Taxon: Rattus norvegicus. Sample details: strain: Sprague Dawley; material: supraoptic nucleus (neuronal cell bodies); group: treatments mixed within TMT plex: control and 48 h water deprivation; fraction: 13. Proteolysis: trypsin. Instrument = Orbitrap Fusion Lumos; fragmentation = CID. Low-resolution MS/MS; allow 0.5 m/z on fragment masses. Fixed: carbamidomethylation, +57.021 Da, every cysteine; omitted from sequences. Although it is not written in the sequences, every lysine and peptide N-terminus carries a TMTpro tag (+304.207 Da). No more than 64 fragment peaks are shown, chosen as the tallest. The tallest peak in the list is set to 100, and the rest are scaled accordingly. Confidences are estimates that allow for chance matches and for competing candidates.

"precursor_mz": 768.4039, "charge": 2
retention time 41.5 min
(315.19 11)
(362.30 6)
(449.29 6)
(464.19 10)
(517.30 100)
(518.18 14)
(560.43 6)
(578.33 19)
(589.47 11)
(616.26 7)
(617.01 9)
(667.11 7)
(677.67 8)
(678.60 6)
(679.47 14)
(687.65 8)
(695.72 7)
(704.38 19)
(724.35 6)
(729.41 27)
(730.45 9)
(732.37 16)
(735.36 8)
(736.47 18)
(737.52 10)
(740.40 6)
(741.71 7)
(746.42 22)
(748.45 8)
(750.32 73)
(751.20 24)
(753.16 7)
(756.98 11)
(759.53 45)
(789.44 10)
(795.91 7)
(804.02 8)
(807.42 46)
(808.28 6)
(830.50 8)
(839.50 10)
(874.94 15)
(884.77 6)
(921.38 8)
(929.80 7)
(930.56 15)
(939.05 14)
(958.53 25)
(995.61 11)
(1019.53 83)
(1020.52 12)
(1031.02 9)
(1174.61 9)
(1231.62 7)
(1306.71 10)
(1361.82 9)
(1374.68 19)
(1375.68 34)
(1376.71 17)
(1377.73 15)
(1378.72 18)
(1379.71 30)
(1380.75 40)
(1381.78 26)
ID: GSETQPDTLGAR
Chance of being right: 99%
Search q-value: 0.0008
Organism: Rattus norvegicus
Precursor neutral mass: 1534.793 Da
Stretches of unproven order: P6-D7, T8-A11
Assigned peaks:
  362.30 b1
  449.29 b2
  517.30 y5
  518.18 y5 isotope
  560.43 b3-H2O
  578.33 b3
  679.47 b4
  729.41 y7
  730.45 y7 isotope
  759.53 precursor-H2O²⁺
  789.44 b5-H2O
  807.42 b5
  808.28 b5 isotope
  839.50 y8-H2O
  958.53 y9
  1019.53 b7
  1020.52 b7 isotope
  1174.61 y11
  1361.82 b11